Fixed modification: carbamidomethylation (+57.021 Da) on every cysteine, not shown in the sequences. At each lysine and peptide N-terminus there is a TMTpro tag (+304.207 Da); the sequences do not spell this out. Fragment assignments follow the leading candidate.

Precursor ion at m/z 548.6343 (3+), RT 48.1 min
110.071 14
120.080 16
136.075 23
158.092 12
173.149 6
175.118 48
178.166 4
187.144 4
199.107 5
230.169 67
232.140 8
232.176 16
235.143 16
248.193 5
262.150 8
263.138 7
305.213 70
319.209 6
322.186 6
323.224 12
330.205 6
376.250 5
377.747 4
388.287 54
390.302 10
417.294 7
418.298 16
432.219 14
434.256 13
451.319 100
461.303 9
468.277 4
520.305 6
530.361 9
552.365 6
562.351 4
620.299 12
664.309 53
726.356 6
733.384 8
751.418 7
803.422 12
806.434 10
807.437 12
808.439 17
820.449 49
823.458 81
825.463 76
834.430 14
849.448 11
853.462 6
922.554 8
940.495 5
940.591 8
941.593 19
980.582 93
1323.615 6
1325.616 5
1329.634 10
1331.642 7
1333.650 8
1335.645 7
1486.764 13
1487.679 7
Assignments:
ion	m/z
y1 +R	175.118
y2 +F	322.186
y3++ +K	377.747
y5 +PE	980.582
b1 +E	434.256
b3 +DD	664.309
y1-NH3	158.092
imm. F	120.080
cleaved tag	305.213
Call: EDDPEKFR (confidence 0.95)
PTMs: only the fixed ones
Monoisotopic mass: 1642.8812 Da
Precursor mass error: -0.1 ppm
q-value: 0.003
Organism: Mus musculus
Neutral mass: 1642.881 Da

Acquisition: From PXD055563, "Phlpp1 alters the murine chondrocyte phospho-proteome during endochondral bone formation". This one is from Mus musculus. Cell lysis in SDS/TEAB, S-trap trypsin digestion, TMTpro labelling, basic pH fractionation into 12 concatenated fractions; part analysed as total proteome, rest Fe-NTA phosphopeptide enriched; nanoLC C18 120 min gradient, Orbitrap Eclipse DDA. Experimental condition: material: chondrocytes; extract: total protein (unenriched); fraction: 03. The proteins were cleaved with trypsin.